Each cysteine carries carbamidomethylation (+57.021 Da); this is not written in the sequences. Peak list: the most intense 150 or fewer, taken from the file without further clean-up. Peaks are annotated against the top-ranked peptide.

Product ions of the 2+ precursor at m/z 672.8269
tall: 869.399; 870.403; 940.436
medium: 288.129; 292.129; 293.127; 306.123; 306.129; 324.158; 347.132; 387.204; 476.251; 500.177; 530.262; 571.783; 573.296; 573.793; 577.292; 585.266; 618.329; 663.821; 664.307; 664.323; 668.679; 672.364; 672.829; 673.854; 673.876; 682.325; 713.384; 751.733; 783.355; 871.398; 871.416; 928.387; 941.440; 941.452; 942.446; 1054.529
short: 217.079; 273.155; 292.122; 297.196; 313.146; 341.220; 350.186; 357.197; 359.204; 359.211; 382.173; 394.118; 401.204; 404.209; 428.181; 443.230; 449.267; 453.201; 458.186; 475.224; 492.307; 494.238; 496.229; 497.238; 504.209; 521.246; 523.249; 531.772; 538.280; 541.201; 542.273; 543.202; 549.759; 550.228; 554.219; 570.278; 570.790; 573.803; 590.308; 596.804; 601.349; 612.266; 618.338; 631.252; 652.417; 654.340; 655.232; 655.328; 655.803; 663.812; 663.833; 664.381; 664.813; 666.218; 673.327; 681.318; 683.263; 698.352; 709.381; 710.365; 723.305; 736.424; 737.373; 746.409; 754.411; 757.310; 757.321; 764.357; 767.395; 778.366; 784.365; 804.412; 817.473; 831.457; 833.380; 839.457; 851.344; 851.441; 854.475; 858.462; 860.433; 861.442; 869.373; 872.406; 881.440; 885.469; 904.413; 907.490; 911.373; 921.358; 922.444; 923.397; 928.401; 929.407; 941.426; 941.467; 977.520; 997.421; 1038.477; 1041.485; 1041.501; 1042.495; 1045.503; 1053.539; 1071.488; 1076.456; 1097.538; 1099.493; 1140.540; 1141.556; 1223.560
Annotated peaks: {"292.129": "b3", "387.204": "b4-H2O", "476.251": "b5", "663.821": "parent-H2O 2+", "664.307": "parent-NH3 2+", "664.323": "parent-H2O 2+ isotope", "664.813": "parent-NH3 2+ isotope", "672.829": "parent 2+", "673.327": "parent 2+ isotope", "681.318": "y6", "764.357": "y7-H2O", "778.366": "b8", "869.399": "y8", "870.403": "y8 isotope", "940.436": "y9", "941.440": "y9 isotope"}
Sequence: GFSLASTNFGSEK (probable)
PTMs: none; Molecular formula: C59H89N15O21; Precursor error: +2.6 ppm; Explained intensity: 25%

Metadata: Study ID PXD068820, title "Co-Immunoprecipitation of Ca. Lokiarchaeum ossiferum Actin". Source organism: Candidatus Lokiarchaeum ossiferum. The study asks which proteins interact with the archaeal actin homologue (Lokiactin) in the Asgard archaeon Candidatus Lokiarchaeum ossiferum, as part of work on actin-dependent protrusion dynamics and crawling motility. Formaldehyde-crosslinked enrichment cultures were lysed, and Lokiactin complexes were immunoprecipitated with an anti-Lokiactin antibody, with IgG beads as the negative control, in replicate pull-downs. Protein cleavage by trypsin. The peptides were measured on timsTOF HT.